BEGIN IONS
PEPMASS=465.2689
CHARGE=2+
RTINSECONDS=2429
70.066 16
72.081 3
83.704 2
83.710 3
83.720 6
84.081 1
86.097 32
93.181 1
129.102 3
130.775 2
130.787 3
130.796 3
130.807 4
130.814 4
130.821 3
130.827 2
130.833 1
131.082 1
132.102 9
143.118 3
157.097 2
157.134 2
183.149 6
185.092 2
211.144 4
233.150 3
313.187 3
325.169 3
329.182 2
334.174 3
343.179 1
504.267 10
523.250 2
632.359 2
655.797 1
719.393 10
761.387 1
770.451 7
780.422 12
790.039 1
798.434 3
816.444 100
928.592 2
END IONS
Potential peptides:
* LPSKPSSTL (confidence 99%)
Elemental formula: C41H72N10O14
Calculated mass: 928.5229 Da
Error: +0.3 ppm
Intensity explained: 76%
Cleavages seen: 6 of 8
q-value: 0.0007
From protein: Protein kinase C and casein kinase substrate in neurons protein 2 (PACSIN2, Q9UNF0)
Organism: Homo sapiens
Residues the ladder does not order: P5-S7
Labelled peaks: 816.444: y8 | 86.097: immonium L/I | 70.066: immonium P | 780.422: b8-H2O | 504.267: y5 | 719.393: y7 | 132.102: y1 | 183.149: a2 | 211.144: b2 | 233.150: y2 | 313.187: internal-PSK | 798.434: b8 | 632.359: y6 | 185.092: internal-PS | 157.097: internal-PS-CO | 84.081: immonium K-NH3

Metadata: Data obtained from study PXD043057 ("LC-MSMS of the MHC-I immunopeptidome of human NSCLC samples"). The sample is from Homo sapiens. Experimental condition: material: lung tumor tissue; clinical group: non-small cell lung carcinoma; extract: MHC class I immunoprecipitation (W6/32), eluted peptides. These peptides were analyzed without prior protease digestion. Acquisition instrument: orbitrap.